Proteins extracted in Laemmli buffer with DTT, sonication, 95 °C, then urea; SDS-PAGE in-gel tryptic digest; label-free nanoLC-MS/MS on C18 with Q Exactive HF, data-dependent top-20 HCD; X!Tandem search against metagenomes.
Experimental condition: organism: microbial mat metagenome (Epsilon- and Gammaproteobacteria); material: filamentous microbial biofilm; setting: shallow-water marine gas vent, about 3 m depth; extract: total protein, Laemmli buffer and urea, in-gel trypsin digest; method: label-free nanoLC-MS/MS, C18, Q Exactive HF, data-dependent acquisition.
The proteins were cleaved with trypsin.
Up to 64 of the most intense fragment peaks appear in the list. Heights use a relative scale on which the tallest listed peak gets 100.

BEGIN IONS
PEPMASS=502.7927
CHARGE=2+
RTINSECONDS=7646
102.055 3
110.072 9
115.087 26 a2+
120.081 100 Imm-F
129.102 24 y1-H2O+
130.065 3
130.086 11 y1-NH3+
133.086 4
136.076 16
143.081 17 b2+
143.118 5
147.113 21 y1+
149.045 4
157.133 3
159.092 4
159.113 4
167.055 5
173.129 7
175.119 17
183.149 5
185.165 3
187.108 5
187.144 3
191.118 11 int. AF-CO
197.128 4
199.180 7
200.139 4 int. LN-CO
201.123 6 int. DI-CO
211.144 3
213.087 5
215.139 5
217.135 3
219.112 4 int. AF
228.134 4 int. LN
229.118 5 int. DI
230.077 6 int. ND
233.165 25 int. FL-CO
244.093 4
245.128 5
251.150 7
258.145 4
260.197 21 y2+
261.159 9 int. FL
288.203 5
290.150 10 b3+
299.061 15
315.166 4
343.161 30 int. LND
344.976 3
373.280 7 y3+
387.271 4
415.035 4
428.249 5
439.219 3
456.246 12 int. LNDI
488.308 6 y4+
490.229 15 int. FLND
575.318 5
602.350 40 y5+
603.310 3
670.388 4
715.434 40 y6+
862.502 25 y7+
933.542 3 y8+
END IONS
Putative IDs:
1. AAFLNDIIK (99%)
Modified residues: none; Theoretical neutral mass: 1003.5702 Da; Backbone bonds with an ion: 8 of 8; Observed mass: 1003.571 Da; Order not fixed by the main ion series: none